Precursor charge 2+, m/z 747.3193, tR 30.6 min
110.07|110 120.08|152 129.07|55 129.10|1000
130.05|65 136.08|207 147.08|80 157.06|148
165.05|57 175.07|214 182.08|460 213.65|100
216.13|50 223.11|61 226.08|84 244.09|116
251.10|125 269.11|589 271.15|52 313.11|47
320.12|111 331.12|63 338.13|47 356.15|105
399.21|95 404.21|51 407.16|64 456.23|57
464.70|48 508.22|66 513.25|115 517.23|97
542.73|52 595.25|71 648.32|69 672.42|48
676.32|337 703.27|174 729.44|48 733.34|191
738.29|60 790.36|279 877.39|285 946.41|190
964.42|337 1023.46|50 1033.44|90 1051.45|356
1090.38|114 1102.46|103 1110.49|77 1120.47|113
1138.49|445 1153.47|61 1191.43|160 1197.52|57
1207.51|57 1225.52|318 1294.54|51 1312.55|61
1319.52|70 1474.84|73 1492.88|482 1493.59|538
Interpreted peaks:
y1 182.08
y2 269.11
y3 356.15
b2 271.15
b3 399.21
b4 456.23
b5 513.25
b6 676.32
b7 733.34
b8 790.36
b9 877.39
b10 964.42
b11 1051.45
b12 1138.49
b13 1225.52
b14 1312.55
y2-H2O 251.10
y3-H2O 338.13
y14-H2O 1319.52
b10-H2O 946.41
b11-H2O 1033.44
b11-H2O++ 517.23
b12-H2O 1120.47
b13-H2O 1207.51
b14-H2O 1294.54
a6 648.32
a11 1023.46
a12 1110.49
a13 1197.52
int. SS-CO 147.08
int. SS-H2O 157.06
int. SS 175.07
imm(Y) 136.08
Potential peptides:
1. RNQGGYGGSSSSSSY (0.99)
Modified residues: none
Matched intensity: 58%
Cleavages seen: 13 of 14
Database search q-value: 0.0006
Observed mass: 1492.624 Da
Residues the ladder does not order: R1-N2

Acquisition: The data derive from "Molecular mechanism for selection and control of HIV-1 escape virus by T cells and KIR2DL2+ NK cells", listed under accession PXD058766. Species in the dataset: Homo sapiens and Human immunodeficiency virus 1. Conditions of this sample: strain: CD4.221-C*12:02; material: B lymphoblastoid cells; treatment: HIV-1 NL4-3 PolV472A infection; genotype: virus Pol V472A mutant; time: 3 days post infection; extract: HLA class I peptides (W6/32 immunoprecipitation); fraction: even fraction pool. These peptides were analyzed without prior protease digestion. MS used: Q Exactive HF.